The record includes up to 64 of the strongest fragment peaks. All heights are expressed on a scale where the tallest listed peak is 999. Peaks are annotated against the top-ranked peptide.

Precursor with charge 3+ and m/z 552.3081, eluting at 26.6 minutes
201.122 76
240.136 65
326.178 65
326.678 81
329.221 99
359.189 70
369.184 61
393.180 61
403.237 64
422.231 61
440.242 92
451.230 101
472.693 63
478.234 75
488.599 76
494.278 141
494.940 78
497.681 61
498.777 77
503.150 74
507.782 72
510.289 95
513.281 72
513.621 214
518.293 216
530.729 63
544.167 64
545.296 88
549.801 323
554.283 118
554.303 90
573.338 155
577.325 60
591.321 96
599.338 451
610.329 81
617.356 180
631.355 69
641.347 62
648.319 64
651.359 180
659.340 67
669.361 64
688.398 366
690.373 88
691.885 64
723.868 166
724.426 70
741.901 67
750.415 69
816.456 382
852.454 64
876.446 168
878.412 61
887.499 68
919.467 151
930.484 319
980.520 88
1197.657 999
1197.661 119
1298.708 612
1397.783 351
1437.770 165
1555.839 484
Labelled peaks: y4 = 518.293 | y5 = 617.356 | y6 = 688.398 | y7 = 816.456 | y8 = 887.499 | y11 = 1197.657 | y11++ = 599.338 | y12 = 1298.708 | y13 = 1397.783 | y15 = 1555.839 | b7 = 669.361 | b14 = 1437.770 | y2-NH3 = 201.122 | y12-NH3++ = 641.347 | b3-H2O = 240.136 | b8-H2O = 750.415 | int GTVT = 359.189
ID: VGTVTPNVAQAVK[Carbamidomethyl]DAK - 65% / VGTVTPNVAQAVKDAK[Carbamidomethyl] - 5%
The doubt is over which residue is modified.

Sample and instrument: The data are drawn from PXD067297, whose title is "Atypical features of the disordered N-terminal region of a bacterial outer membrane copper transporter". In terms of species, the sample is from Caulobacter vibrioides NA1000. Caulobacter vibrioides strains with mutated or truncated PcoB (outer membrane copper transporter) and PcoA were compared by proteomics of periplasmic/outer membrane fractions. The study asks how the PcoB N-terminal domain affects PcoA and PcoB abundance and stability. Recorded for this sample: strain: NA1000; medium: PYE. Digestion: trypsin. Instrument used: timsTOF Pro.